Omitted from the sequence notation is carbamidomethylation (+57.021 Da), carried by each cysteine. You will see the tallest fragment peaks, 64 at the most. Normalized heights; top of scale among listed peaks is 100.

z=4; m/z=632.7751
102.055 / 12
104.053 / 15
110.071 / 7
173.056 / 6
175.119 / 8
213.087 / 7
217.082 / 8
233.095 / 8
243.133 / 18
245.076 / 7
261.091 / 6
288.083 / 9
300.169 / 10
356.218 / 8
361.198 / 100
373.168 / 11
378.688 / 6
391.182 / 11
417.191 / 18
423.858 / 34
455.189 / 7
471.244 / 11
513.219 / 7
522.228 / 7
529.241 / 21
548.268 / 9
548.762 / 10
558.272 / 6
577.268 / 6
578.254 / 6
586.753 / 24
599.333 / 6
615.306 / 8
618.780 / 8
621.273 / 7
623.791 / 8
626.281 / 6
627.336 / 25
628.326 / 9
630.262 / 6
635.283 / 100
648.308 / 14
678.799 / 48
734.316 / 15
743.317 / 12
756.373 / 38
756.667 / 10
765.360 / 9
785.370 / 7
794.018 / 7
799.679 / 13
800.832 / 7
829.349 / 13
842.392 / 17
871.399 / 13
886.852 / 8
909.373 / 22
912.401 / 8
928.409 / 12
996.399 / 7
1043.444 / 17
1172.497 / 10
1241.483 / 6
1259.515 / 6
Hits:
1) MERPLEN[+0.9840]GDESPDSQGHATDWR | 0.99
PTMs: deamidation on N7; Formula: C103H154N32O41S; Monoisotopic mass: 2527.0670 Da; Share of listed intensity explained: 80%
What each peak is:
102.055 / 12 imm(E)
104.053 / 15 imm(M)
110.071 / 7 imm(H)
173.056 / 6 N[+0.9840]G internal
175.119 / 8 y1
213.087 / 7 PD internal
217.082 / 8 ES internal
233.095 / 8 a2
243.133 / 18 LE internal
245.076 / 7 EN[+0.9840] internal
261.091 / 6 b2
288.083 / 9 N[+0.9840]GD internal
300.169 / 10 unassigned
356.218 / 8 unassigned
361.198 / 100 y2
373.168 / 11 unassigned
378.688 / 6 b6++
391.182 / 11 unassigned
417.191 / 18 b3
423.858 / 34 y11+++
455.189 / 7 unassigned
471.244 / 11 unassigned
513.219 / 7 b9-H2O++
522.228 / 7 b9++
529.241 / 21 y9++
548.268 / 9 unassigned
548.762 / 10 unassigned
558.272 / 6 unassigned
577.268 / 6 y4
578.254 / 6 unassigned
586.753 / 24 b10++
599.333 / 6 a5
615.306 / 8 unassigned
618.780 / 8 unassigned
621.273 / 7 unassigned
623.791 / 8 unassigned
626.281 / 6 y11-H2O++
627.336 / 25 b5
628.326 / 9 unassigned
630.262 / 6 b11++
635.283 / 100 y11++
648.308 / 14 y5
678.799 / 48 b12++
734.316 / 15 y13-H2O++
743.317 / 12 y13++
756.373 / 38 b6
756.667 / 10 y20+++
765.360 / 9 unassigned
785.370 / 7 y6
794.018 / 7 unassigned
799.679 / 13 y21+++
800.832 / 7 y14++
829.349 / 13 y15++
842.392 / 17 y7
871.399 / 13 b7
886.852 / 8 y16++
909.373 / 22 unassigned
912.401 / 8 unassigned
928.409 / 12 b8
996.399 / 7 unassigned
1043.444 / 17 b9
1172.497 / 10 b10
1241.483 / 6 unassigned
1259.515 / 6 b11

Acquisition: The sample: run type: standard; material: synthetic tryptic peptide pool. Instrument: Orbitrap Fusion ETD; fragmentation: HCD. Sample: chemically synthesised peptides.